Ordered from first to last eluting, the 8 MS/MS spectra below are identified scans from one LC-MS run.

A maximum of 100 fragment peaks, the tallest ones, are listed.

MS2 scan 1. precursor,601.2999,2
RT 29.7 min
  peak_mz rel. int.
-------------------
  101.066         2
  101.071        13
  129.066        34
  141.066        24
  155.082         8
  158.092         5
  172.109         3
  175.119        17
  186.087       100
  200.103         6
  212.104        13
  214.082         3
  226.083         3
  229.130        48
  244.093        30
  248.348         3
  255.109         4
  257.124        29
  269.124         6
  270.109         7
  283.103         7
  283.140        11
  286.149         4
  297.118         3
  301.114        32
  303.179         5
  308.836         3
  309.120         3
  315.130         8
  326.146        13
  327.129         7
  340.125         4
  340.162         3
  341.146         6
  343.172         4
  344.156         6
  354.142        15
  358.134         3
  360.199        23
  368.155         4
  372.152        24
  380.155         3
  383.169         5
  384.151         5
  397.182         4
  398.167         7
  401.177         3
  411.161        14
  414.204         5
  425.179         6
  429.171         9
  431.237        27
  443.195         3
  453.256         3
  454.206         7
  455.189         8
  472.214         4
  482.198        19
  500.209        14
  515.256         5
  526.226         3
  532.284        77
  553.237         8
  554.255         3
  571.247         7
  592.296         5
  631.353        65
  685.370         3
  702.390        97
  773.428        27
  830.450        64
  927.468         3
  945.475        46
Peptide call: AGGADGAAVTAGQR - very strong, 99%
Calculated monoisotopic mass: 1200.5847 Da; Bonds covered: 12 of 13; Protein match: Small ribosomal subunit protein bS18c (CHLRE_09g388282v5, A0A2K3DDW6); Organism: Chlamydomonas reinhardtii
Ions assigned:
  186.087 b3
  702.390 y7
  532.284 y5
  631.353 y6
  830.450 y9
  229.130 a4
  945.475 y10
  129.066 b2
  301.114 int(GGAD)
  244.093 int(GAD)
  257.124 b4
  431.237 y4
  773.428 y8
  372.152 b5
  360.199 y3
  482.198 b7-H2O
  175.119 y1
  354.142 b5-H2O
  411.161 b6-H2O
  500.209 b7
  101.071 a2
  429.171 b6
  553.237 b8-H2O
  315.130 int(ADGA)
  571.247 b8
  344.156 a5
  200.103 int(GAA)
  515.256 y5-NH3
  158.092 a3
  592.296 p-H2O++
  303.179 y2
  472.214 a7
  286.149 y2-NH3
  343.172 y3-NH3
  927.468 y10-H2O
  401.177 a6

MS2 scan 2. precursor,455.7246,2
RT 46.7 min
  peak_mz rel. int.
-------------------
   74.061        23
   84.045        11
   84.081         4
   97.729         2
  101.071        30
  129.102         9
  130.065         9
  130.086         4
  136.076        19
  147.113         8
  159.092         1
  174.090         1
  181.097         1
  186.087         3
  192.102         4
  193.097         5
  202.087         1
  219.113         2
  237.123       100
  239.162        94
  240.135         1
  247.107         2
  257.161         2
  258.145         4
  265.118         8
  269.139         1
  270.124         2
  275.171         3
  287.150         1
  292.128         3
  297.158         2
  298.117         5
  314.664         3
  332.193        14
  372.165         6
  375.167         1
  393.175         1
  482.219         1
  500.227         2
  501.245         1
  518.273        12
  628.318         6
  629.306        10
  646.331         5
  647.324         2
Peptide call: TYQWGQK - very strong, 99%
Calculated monoisotopic mass: 909.4345 Da; Bonds covered: 5 of 6; Protein match: Ribosomal protein L37 (CHLRE_10g430400v5, A8IBG1); Organism: Chlamydomonas reinhardtii
Ions assigned:
  237.123 a2
  101.071 Imm-Q
  74.061 a1
  136.076 Imm-Y
  332.193 y3
  518.273 y4
  84.045 Imm-Q-NH3
  629.306 y5-NH3
  129.102 y1-H2O
  147.113 y1
  265.118 b2
  372.165 int(QWG)
  646.331 y5
  258.145 y2-NH3
  84.081 Imm-K-NH3
  130.086 y1-NH3
  275.171 y2
  186.087 int(GQ)
  292.128 int(YQ)
  257.161 y2-H2O
  247.107 b2-H2O
  500.227 int(QWGQ)
  393.175 b3
  375.167 b3-H2O
  159.092 Imm-W
  501.245 y4-NH3

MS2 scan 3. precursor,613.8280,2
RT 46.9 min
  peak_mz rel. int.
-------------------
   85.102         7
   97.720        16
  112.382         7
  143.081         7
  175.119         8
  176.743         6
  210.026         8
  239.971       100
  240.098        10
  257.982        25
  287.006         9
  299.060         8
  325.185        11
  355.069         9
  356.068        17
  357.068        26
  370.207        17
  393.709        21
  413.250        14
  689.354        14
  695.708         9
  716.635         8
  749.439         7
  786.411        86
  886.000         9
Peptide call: AAAGGLPPSASATR - strong, 90%
Calculated monoisotopic mass: 1225.6415 Da; Bonds covered: 4 of 13; Protein match: Small ribosomal subunit protein uS10 domain-containing protein (CHLRE_24g755297v5, A0A2K3CN25); Organism: Chlamydomonas reinhardtii
Ions assigned:
  786.411 y8
  393.709 y8++
  689.354 y7
  325.185 int(GGLP)
  175.119 y1
  143.081 b2

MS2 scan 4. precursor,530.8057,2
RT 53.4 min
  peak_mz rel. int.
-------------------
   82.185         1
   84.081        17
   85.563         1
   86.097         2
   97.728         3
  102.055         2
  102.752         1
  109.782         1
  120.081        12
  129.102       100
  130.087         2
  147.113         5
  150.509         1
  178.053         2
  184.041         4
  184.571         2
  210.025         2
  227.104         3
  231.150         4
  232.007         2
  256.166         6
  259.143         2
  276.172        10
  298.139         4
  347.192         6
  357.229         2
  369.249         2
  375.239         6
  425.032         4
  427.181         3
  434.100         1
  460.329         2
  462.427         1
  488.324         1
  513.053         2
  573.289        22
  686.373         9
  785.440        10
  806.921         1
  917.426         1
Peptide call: FKVLPEAEK - very strong, 99%
Calculated monoisotopic mass: 1059.5964 Da; Bonds covered: 5 of 8; Protein match: HMG box domain-containing protein (CHLRE_17g702650v5, A0A2K3CP12); Organism: Chlamydomonas reinhardtii
Ions assigned:
  129.102 y1-H2O
  573.289 y5
  84.081 Imm-K-NH3
  120.081 Imm-F
  276.172 b2
  686.373 y6
  347.192 y3
  375.239 b3
  147.113 y1
  298.139 int(PEA)
  427.181 int(PEAE)
  130.087 y1-NH3
  86.097 Imm-L/I
  259.143 b2-NH3
  102.055 Imm-E
  357.229 b3-H2O
  460.329 a4
  488.324 b4

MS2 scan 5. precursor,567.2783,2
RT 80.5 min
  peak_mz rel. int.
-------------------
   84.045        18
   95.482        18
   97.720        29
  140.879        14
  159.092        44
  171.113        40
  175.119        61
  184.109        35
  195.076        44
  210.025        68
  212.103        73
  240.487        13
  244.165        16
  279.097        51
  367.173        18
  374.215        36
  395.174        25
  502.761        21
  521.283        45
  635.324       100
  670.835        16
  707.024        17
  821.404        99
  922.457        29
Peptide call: NPTWNFAQR - very strong, 99%
Calculated monoisotopic mass: 1132.5414 Da; Bonds covered: 6 of 8; Protein match: Uncharacterized protein (CHLRE_03g148300v5, A0A2K3DVI2); Organism: Chlamydomonas reinhardtii
Ions assigned:
  635.324 y5
  821.404 y6
  212.103 b2
  175.119 y1
  521.283 y4
  159.092 Imm-W
  195.076 b2-NH3
  374.215 y3
  184.109 a2
  922.457 y7
  84.045 Imm-Q-NH3

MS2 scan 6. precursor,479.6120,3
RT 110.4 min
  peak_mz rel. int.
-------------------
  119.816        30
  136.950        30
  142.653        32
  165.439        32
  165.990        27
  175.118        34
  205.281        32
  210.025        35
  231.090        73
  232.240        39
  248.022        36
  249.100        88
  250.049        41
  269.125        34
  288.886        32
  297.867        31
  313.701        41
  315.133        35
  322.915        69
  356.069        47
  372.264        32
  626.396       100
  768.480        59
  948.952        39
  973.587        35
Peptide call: GDAALQLAAPALAVR - strong, 90%
Calculated monoisotopic mass: 1435.8147 Da; Bonds covered: 4 of 14; Protein match: Small ribosomal subunit protein uS10 domain-containing protein (CHLRE_24g755297v5, A0A2K3CN25); Organism: Chlamydomonas reinhardtii
Ions assigned:
  626.396 y6
  768.480 y8
  313.701 y6++
  315.133 b4
  175.118 y1

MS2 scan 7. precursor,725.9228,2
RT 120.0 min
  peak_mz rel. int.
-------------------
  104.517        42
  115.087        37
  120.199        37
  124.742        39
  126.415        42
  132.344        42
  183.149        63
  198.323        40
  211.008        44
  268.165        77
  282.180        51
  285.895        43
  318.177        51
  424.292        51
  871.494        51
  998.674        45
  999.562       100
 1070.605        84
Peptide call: LGPLAGAAAAALGVGGGK - strong, 90%
Calculated monoisotopic mass: 1449.8304 Da; Bonds covered: 5 of 17; Protein match: Uncharacterized protein (CHLRE_03g148300v5, A0A2K3DVI2); Organism: Chlamydomonas reinhardtii
Ions assigned:
  999.562 y13
  1070.605 y14
  268.165 b3
  871.494 y11
  282.180 int(PLA)
  318.177 y4

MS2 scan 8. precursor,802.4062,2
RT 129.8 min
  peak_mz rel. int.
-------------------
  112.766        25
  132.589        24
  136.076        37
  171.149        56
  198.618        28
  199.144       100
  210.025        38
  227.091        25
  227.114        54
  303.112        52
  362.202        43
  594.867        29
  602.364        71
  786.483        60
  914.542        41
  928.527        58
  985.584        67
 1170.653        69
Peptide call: GGGMMGQAQAIATALAR - strong, 90%
Calculated monoisotopic mass: 1602.7970 Da; Bonds covered: 6 of 16; Protein match: Small ribosomal subunit protein uS9c (CHLRE_02g106750v5, A0A2K3E2Q3); Organism: Chlamydomonas reinhardtii
Ions assigned:
  602.364 y6
  1170.653 y12
  985.584 y10
  786.483 y8
  303.112 b4
  914.542 y9

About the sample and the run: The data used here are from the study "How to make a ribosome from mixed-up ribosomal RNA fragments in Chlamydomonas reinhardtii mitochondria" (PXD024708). Sample: Chlamydomonas reinhardtii. The proteins had been digested by trypsin. Measured on Q Exactive.